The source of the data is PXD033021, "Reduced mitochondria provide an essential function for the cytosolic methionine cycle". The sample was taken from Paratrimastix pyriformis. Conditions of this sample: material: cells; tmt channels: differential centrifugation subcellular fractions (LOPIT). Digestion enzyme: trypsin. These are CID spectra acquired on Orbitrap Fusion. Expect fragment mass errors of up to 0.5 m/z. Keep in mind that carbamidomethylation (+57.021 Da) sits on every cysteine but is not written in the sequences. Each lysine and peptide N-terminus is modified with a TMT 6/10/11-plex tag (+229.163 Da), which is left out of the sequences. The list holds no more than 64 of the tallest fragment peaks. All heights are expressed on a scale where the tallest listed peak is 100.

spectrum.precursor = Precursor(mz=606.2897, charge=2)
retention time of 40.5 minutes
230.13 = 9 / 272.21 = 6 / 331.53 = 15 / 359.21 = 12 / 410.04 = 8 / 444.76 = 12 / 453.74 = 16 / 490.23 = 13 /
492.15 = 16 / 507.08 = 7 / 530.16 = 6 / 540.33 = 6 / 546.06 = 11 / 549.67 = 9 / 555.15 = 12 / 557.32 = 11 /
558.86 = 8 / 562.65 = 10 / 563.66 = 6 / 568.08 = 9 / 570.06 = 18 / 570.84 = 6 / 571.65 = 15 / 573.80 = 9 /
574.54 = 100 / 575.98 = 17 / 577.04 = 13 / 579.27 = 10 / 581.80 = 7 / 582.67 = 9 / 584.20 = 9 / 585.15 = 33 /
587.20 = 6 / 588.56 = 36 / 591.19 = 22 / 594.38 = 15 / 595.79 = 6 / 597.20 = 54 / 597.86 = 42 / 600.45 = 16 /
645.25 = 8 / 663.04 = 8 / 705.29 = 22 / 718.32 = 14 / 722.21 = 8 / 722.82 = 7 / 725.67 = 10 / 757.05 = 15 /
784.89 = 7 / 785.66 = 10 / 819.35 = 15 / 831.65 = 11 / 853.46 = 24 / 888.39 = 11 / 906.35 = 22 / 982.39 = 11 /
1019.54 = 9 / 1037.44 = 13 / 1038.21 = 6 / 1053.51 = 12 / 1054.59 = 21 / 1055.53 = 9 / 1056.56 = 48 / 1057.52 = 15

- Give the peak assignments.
  * 507.08 = y4
* 722.21 = y6
* 853.46 = y7
* 359.21 = b1
* 490.23 = b2
* 705.29 = b4
* 819.35 = b5
* 906.35 = b6
* 1037.44 = b7
* 888.39 = b6-H2O
* 597.20 = prec-H2O^2

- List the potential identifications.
  EMSQNSMR (99%)

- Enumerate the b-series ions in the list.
  b1, b2, b4, b5, b6 and b7.

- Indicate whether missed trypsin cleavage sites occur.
  No missed sites.

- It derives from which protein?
  Glutamate dehydrogenase (PAPYR_6291, A0ABQ8UHX7), residues 382 to 389; number of other genes with the same peptide: 1.